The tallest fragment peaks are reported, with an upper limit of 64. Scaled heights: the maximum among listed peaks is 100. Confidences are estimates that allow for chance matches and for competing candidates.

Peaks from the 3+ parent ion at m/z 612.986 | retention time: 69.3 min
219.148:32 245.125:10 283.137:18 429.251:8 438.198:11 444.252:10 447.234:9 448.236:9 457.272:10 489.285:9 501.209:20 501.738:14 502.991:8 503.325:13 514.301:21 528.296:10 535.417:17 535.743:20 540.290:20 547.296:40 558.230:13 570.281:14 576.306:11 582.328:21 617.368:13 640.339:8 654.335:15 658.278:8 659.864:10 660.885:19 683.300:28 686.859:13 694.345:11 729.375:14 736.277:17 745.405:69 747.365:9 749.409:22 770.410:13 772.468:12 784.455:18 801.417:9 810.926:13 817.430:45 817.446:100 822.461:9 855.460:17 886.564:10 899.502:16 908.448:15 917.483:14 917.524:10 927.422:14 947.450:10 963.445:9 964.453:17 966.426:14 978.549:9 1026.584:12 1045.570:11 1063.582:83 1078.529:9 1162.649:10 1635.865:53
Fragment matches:
y(4): 503.33
y(5) +N: 617.37
y(7) +AE: 817.45
y(9) +FV: 1063.58
y(10) +V: 1162.65
y(14)++: 745.41
y(6)-NH3: 729.38
y(9)-H2O: 1045.57
b(5)-H2O: 501.21
b(6)-H2O: 558.23
b(7)-NH3: 658.28
Possible identities:
#1 EAFGNGVVFVAENLKDK: strong, 90%
Modifications: none
Molecular formula: C83H129N21O26
Theoretical neutral mass: 1835.9418 Da
Backbone bonds with an ion: 6 of 16
Neutral mass: 1835.936 Da

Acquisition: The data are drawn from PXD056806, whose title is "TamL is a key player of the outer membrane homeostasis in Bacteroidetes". The sample under study is from Flavobacterium johnsoniae. Recorded for this sample: medium: CYE medium. Digest: trypsin. Instrument for these spectra: timsTOF Pro.